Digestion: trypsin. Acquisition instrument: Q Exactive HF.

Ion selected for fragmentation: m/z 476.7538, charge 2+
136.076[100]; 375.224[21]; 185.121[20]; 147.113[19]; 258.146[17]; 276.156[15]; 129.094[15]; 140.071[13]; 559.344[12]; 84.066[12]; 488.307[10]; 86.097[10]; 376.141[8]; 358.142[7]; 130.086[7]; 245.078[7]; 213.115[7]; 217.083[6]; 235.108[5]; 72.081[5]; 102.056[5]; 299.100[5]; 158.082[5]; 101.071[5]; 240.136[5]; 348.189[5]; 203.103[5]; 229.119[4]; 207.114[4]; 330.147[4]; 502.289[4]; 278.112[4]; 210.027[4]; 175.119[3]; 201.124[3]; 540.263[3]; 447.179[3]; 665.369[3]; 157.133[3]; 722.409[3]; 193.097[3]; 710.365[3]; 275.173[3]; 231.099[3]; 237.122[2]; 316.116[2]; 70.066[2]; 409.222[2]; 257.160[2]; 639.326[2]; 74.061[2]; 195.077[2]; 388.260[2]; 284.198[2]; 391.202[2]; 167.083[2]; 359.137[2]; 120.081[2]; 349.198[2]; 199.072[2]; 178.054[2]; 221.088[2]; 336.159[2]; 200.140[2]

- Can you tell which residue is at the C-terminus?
  Lysine, written K.

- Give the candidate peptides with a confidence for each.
  ETYAIVEK - secure, 99%

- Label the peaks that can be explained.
  136.076 = imm. Y | 375.224 = y3 | 147.113 = y1 | 258.146 = y2-H2O | 276.156 = y2 | 559.344 = y5 | 488.307 = y4 | 86.097 = imm. L/I | 130.086 = y1-NH3 | 235.108 = YA internal | 72.081 = imm. V | 102.056 = a1 | 348.189 = YAI internal | 203.103 = a2 | 229.119 = VE internal | 207.114 = YA-CO internal | 201.124 = VE-CO internal | 722.409 = y6 | 231.099 = b2 | 74.061 = imm. T | 284.198 = AIV internal

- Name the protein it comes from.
  Acyltransferase 3 domain-containing protein (SP_2057, A0A0H2URY7), residues 526 to 533.